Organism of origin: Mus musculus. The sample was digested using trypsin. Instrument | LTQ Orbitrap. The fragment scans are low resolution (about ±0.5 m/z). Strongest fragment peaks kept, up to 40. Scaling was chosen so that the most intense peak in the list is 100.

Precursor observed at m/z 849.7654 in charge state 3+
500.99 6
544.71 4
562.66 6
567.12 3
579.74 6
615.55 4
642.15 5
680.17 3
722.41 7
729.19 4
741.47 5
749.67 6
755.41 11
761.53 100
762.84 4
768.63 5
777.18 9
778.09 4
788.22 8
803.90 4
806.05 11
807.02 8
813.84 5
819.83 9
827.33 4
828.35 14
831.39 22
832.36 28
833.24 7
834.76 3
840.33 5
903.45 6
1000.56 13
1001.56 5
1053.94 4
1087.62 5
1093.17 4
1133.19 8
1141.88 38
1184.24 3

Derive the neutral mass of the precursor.
2546.274 Da. Working: subtract the proton mass 1.00728 from the m/z, then multiply by 3.

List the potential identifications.
  MK(+6.02)PPAAC(+57.02)AGDVVDAASPASTVNHLR(+6.02) [0.99]

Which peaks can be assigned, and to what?
  615.55 y12++
  755.41 y23-H2O+++
  761.53 y23+++
  806.05 y24+++
  832.36 y7
  903.45 y8
  1000.56 y9
  1001.56 y9 13C
  1087.62 y10
  1093.17 y22++
  1141.88 y23++
  1184.24 b24++

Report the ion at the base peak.
Peak at m/z 761.53, assigned y23+++: the last 23 residues (PPAACAGDVVDAASPASTVNHLR), charge 3+.

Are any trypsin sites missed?
The peptide contains none.

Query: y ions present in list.
y7, y8, y9, y10, y12, y22, y23 and y24.

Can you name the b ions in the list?
b24.